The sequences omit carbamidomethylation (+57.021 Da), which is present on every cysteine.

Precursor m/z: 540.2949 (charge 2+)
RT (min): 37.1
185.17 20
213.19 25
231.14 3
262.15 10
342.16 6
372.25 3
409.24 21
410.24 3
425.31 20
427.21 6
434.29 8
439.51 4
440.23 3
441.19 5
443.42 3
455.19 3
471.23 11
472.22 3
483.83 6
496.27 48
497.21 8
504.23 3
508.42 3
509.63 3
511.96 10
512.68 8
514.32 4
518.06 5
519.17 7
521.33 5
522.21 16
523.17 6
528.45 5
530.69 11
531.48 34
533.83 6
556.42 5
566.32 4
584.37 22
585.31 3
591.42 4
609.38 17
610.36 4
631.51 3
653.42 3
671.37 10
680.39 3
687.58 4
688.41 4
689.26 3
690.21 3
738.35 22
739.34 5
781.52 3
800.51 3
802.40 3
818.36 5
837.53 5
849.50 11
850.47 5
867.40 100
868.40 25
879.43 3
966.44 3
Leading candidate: LVEELSFSR
Estimated confidence: 0.99
Modified residues: none; Molecular formula: C48H78N12O16; Error: +8.7 ppm; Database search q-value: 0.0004; Precursor neutral mass: 1078.575 Da; Termini: one end was not made by the enzyme; Residues the ladder does not order: S8-R9
Marked peaks: 185.17 -> a2, 213.19 -> b2, 262.15 -> y2, 342.16 -> b3, 409.24 -> y3, 410.24 -> y3 iso1, 425.31 -> y7-H2O++, 471.23 -> b4, 472.22 -> b4 iso1, 496.27 -> y4, 497.21 -> y4 iso1, 531.48 -> p-H2O++, 566.32 -> b5-H2O, 584.37 -> b5, 585.31 -> b5 iso1, 591.42 -> y5-H2O, 609.38 -> y5, 610.36 -> y5 iso1, 653.42 -> b6-H2O, 671.37 -> b6, 738.35 -> y6, 739.34 -> y6 iso1, 800.51 -> b7-H2O, 818.36 -> b7, 849.50 -> y7-H2O, 867.40 -> y7, 868.40 -> y7 iso1, 966.44 -> y8

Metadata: Sample conditions: run type: standard; material: synthetic tryptic peptide pool. Instrument: Orbitrap Fusion ETD (fragmentation by CID). Fragment tolerance: 0.5 m/z. Source: synthetic peptides.